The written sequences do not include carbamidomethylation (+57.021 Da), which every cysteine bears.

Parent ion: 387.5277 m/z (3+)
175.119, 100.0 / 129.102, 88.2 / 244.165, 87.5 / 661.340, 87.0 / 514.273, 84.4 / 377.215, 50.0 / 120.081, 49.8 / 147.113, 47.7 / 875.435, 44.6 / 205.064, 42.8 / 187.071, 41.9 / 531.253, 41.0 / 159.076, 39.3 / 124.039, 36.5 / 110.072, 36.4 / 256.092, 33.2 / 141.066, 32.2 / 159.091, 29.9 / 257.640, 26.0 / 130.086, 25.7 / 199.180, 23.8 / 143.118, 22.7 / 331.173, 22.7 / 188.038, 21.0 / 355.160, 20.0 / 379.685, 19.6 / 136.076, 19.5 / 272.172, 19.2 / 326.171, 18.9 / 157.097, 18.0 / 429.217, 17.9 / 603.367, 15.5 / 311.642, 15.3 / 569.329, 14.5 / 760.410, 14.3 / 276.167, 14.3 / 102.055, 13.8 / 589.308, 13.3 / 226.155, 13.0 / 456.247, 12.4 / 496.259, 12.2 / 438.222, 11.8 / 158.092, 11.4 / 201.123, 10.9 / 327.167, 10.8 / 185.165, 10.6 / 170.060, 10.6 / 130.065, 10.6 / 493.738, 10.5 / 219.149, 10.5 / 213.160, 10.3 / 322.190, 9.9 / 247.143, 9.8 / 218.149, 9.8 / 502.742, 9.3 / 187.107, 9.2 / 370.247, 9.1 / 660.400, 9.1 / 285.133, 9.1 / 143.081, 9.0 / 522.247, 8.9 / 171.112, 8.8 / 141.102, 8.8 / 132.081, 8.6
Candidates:
  VGES[+27.9949]VFHTTR, high
PTMs: formylation on S4
Chemical formula: C50H77N15O17
Precursor mass error: -0.8 ppm
Bonds covered: 9 of 9
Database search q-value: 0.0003
From protein: NADH dehydrogenase [ubiquinone] 1 alpha subcomplex subunit 13 (Ndufa13, Q9ERS2)
Matched peaks: 175.119: y1 +R, 276.167: y2 +T, 377.215: y3 +T, 514.273: y4 +H, 257.640: y4++, 661.340: y5 +F, 331.173: y5++, 760.410: y6 +V, 875.435: y7 +S[+27.9949], 438.222: y7++, 502.742: y8++ +E, 531.253: y9++ +G, 157.097: b2 +VG, 158.092: y1-NH3, 496.259: y4-H2O, 429.217: y7-H2O++, 522.247: y9-H2O++, 129.102: a2, 159.076: int. GE-CO, 187.071: int. GE, 219.149: int. VF-CO, 247.143: int. VF, 285.133: int. FH, 102.055: imm. E, 110.072: imm. H, 120.081: imm. F

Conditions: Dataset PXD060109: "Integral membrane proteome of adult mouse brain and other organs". The sample is from Mus musculus. The sample: genotype: wild type; material: skeletal muscle; extract: integral membrane fraction (carbonate-extracted); time: adult. Digestion protease: trypsin.